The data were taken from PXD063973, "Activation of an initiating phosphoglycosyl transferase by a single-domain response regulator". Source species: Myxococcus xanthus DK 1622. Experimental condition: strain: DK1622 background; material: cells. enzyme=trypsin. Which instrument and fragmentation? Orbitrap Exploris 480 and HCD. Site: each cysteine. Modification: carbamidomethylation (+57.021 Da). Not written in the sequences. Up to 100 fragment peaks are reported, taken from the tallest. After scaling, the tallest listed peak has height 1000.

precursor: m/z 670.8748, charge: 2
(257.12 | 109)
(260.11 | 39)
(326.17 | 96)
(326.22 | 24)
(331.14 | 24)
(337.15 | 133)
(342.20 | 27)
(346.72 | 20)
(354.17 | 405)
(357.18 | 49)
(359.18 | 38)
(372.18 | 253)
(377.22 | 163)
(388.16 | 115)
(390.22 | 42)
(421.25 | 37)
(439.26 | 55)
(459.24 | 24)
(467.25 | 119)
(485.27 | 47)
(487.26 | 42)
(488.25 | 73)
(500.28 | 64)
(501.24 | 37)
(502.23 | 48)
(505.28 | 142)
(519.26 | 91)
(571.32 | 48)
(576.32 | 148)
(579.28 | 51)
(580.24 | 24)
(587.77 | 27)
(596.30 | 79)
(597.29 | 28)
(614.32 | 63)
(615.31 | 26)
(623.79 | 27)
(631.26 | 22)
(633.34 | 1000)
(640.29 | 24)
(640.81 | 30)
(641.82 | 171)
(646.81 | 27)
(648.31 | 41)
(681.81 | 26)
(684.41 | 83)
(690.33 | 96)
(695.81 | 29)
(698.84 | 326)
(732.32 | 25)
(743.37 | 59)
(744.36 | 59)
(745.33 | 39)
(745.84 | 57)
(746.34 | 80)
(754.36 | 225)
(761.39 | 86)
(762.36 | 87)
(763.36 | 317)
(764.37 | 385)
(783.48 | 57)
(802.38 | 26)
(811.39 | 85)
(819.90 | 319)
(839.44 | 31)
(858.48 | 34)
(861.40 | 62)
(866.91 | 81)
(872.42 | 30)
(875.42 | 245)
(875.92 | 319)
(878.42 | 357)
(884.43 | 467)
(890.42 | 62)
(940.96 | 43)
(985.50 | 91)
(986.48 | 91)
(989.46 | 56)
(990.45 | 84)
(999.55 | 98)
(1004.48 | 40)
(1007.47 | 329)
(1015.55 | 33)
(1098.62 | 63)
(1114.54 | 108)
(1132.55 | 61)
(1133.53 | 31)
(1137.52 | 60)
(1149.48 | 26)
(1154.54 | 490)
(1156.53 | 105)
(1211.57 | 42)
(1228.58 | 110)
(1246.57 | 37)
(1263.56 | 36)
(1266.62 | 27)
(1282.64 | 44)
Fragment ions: 342.20 (b3), 500.28 (y4), 571.32 (y5), 684.41 (y6), 783.48 (y7), 999.55 (y9), 1098.62 (y10)
Match: IEVSEVLAPEVR, 90%
Molecular formula: C59H101N15O20
Bonds covered: 6 of 11
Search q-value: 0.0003
Precursor neutral mass: 1339.735 Da
Likely also present: EIELENKFENMGAQMVK/3 at m/z 670.66, with 372.18 (b3), 377.22 (y3), 505.28 (y4), 576.32 (y5), 633.34 (y6), 878.42 (y8), 1007.47 (y9), 1132.55 (b9), 1154.54 (y10), 1282.64 (y11)